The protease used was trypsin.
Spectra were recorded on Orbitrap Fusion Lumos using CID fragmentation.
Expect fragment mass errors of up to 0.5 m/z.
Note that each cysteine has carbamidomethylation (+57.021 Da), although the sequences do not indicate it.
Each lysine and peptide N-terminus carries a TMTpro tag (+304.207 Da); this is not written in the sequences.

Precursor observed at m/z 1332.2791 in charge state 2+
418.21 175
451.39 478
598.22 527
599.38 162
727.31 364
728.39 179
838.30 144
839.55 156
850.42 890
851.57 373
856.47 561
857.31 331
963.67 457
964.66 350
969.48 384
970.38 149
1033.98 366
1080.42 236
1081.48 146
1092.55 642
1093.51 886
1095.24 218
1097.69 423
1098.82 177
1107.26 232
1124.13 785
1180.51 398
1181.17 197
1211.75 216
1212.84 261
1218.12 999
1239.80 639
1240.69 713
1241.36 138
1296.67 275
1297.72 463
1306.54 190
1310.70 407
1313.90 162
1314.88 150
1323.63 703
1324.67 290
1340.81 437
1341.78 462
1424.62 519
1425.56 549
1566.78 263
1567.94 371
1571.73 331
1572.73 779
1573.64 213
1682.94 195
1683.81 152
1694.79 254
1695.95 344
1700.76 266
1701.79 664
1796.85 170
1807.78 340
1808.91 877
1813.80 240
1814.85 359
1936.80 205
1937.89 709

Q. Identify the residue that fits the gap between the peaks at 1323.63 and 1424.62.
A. The gap equals 100.99 and corresponds to threonine (T), which has a residue mass of 101.05.

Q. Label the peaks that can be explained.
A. y(1) +K 451.39, y(2) +F 598.22, y(3) +E 727.31, y(4) +E 856.47, y(5) +I 969.48, y(6) +Q 1097.69, y(8) +PE 1323.63, y(9) +T 1424.62, y(10) +F 1571.73, y(11) +E 1700.76, y(12) +I 1813.80, b(1) +I 418.21, b(2) +K 850.42, b(3) +I 963.67, b(4) +E 1092.55, b(5) +F 1239.80, b(6) +T 1340.81, b(8) +PE 1566.78, b(9) +Q 1694.79, b(13)++ 1107.26, y(4)-H2O 838.30, y(6)-NH3 1080.42, y(8)-NH3 1306.54, y(11)-H2O 1682.94, y(12)-NH3 1796.85, a(5) 1211.75, y(2) iso1 599.38, y(3) iso1 728.39, b(2) iso1 851.57, y(4) iso1 857.31, b(3) iso1 964.66, y(5) iso1 970.38, y(6)-NH3 iso1 1081.48, y(6) iso1 1098.82, y(8) iso1 1324.67, b(6) iso1 1341.78, y(9) iso1 1425.56, y(11)-H2O iso1 1683.81

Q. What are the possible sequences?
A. IKIEFTPEQIEEFK (99%)

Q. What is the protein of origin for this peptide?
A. Myosin light chain 3 (MYL3, P08590), residues 42 to 55.